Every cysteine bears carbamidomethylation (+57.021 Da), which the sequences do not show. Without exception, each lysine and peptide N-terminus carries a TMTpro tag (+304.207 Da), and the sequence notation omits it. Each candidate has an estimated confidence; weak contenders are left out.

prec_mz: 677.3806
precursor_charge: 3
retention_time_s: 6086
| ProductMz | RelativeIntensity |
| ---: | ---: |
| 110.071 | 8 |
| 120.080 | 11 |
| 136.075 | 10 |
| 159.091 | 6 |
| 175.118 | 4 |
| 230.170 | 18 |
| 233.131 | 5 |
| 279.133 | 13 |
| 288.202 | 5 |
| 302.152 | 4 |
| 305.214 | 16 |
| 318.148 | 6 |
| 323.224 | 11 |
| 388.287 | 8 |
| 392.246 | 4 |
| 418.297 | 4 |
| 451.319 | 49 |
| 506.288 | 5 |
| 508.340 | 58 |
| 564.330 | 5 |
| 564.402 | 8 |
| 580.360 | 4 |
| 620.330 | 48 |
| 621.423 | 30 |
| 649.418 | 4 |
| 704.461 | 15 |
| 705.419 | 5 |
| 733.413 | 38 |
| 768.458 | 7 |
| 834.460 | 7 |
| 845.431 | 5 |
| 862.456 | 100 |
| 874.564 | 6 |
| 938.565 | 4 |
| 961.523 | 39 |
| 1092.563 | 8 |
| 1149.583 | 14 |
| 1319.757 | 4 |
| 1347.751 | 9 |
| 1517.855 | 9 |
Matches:
1) SGGNLEVMGLM(+15.99)LGK | near certain, 99%
PTMs: oxidation on M11 | Chemical formula: C75[13C]14H154N18[15N]4O26S2 | Mass error: +0.1 ppm | Intensity explained: 78% | Backbone bonds with an ion: 12 of 13 | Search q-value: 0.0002 | Protein match: COP9 signalosome complex subunit 5 (Cops5, O35864) | Location: 71-84 | Species: Mus musculus | Measured neutral mass: 2029.120 Da | Order not shown by the fragments: none
Fragment assignments: internal MGL (302.152), tag ion (305.214), internal GLM(+15.99) (318.148), b1 (392.246), y1 (451.319), b3 (506.288), y2 (508.340), b4 (620.330), y3 (621.423), y4-CH4SO (704.461), a5 (705.419), b5 (733.413), y4 (768.458), a6 (834.460), b6-NH3 (845.431), b6 (862.456), y6-CH4SO (874.564), y6 (938.565), b7 (961.523), b8 (1092.563), b9 (1149.583), y12-CH4SO (1517.855)

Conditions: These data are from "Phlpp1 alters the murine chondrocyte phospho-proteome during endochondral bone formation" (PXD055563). The sample material stems from Mus musculus. Experimental condition: material: chondrocytes; extract: total protein (unenriched); fraction: 12. Peptides were produced with trypsin as the protease. Acquisition was done on Orbitrap Fusion Lumos.